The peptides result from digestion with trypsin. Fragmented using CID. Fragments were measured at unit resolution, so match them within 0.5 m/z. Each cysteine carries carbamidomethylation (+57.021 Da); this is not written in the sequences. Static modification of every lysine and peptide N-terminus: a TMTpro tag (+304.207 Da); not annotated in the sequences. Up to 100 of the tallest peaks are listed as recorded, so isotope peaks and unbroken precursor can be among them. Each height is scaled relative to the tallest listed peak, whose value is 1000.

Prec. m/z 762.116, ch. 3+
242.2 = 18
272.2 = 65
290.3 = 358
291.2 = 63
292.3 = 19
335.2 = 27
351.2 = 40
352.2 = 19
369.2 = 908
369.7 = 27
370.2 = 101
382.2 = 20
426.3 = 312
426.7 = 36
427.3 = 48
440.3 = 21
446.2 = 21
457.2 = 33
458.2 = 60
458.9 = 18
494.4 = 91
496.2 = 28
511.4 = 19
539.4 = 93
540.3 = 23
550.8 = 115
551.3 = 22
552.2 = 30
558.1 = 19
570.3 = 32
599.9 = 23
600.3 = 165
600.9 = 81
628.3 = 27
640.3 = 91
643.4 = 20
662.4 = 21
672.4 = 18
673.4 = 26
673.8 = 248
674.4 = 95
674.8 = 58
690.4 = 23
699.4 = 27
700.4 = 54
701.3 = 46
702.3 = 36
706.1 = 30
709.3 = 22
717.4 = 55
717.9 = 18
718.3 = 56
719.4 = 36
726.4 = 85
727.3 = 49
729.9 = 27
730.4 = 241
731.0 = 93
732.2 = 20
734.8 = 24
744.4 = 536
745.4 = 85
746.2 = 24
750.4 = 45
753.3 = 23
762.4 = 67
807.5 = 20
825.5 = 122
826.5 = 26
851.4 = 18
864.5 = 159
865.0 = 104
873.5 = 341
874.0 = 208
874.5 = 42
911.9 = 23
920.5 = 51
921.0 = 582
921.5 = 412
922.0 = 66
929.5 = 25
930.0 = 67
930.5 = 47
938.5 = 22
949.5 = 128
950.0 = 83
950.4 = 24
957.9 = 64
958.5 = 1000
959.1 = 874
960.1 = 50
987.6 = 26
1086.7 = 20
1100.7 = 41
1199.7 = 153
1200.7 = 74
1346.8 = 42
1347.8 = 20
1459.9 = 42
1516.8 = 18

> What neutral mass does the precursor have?
2283.326 Da, where the mass equals 3 times (m/z − 1.00728).

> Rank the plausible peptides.
AQGLELALVFLGQTLGPPR
Estimated probability: 99%
Also possible: none

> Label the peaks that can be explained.
272.2 = y2, 351.2 = y3-H2O, 369.2 = y3, 426.3 = y4, 494.4 = b7^2+, 539.4 = y5, 540.3 = y5 isotope, 550.8 = b8^2+, 600.3 = b9^2+, 640.3 = y6, 673.8 = b10^2+, 674.4 = b4, 730.4 = b11^2+, 825.5 = y8, 826.5 = y8 isotope, 864.5 = b14-H2O^2+, 873.5 = b14^2+, 921.0 = b15-H2O^2+, 930.0 = b15^2+, 938.5 = y9, 949.5 = b16-H2O^2+, 958.5 = b16^2+, 987.6 = b7, 1100.7 = b8, 1199.7 = b9, 1200.7 = b9 isotope, 1346.8 = b10, 1347.8 = b10 isotope, 1459.9 = b11

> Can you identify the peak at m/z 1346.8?
m/z 1346.8 is b10: the first 10 residues (AQGLELALVF), charge 1+.

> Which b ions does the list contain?
b4, b7, b8, b9, b10, b11, b14, b15 and b16.

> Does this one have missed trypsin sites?
It has none.

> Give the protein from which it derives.
Integrator complex assembly factor BRAT1 (BRAT1, Q6PJG6), residues 652 to 670.